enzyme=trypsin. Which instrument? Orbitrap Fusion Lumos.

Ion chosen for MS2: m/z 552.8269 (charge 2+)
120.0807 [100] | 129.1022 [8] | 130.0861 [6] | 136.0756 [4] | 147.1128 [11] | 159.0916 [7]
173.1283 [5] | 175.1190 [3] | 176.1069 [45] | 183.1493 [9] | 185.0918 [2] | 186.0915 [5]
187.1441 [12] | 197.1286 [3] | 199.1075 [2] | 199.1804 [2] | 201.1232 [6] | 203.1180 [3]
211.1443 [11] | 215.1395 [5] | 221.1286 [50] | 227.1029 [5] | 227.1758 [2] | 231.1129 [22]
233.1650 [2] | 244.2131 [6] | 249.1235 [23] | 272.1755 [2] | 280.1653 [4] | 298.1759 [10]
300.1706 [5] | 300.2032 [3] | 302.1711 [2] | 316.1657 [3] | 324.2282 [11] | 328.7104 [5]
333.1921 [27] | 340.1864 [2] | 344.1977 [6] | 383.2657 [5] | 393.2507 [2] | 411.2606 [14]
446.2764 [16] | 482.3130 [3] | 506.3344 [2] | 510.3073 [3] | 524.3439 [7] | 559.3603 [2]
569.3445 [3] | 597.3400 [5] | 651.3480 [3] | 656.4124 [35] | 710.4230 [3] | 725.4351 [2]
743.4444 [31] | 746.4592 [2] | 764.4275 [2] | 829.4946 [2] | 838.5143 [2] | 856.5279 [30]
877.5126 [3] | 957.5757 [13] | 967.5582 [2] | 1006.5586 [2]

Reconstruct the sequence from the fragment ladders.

The 2+ precursor ion, m/z 552.8269, has neutral mass 1103.639 Da.

y ions: C-terminus first, starting mass water plus a proton (19.018):
y1 147.1128: +128.0950 = K
y2 333.1921: +186.0793 = W
y3 446.2764: +113.0843 = L/I
y4 559.3603: +113.0839 = L/I
y5 656.4124: +97.0521 = P
y6 743.4444: +87.0320 = S
y7 856.5279: +113.0835 = L/I
y8 957.5757: +101.0478 = T
Spacing between the final y ion and MH+: 147.07 = F

The matched peptide reads FTLSPILWK and has a calculated mass of 1103.638 Da. The masses do not tell L from I, so that choice is not read from the ladders.

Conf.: confident
Matched peaks:
immonium F: 120.0807
y1-H2O+: 129.1022
y1-NH3+: 130.0861
y1+: 147.1128
immonium W: 159.0916
internal LS-CO: 173.1283
internal PI-CO: 183.1493
internal SP: 185.0918
internal TL-CO: 187.1441
internal TL-H2O: 197.1286
internal IL-CO: 199.1804
internal LS: 201.1232
internal PI: 211.1443
internal TL: 215.1395
a2+: 221.1286
internal IL: 227.1758
b2-H2O+: 231.1129
b2+: 249.1235
internal LW-CO: 272.1755
internal LSP-H2O: 280.1653
internal LSP: 298.1759
internal LW: 300.1706
internal TLS: 302.1711
y2-NH3+: 316.1657
internal PIL: 324.2282
y5++: 328.7104
y2+: 333.1921
b3-H2O+: 344.1977
internal LSPI: 411.2606
y3+: 446.2764
internal PILW: 510.3073
y4+: 559.3603
y5+: 656.4124
y6-H2O+: 725.4351
y6+: 743.4444
y7-H2O+: 838.5143
y7+: 856.5279
y8+: 957.5757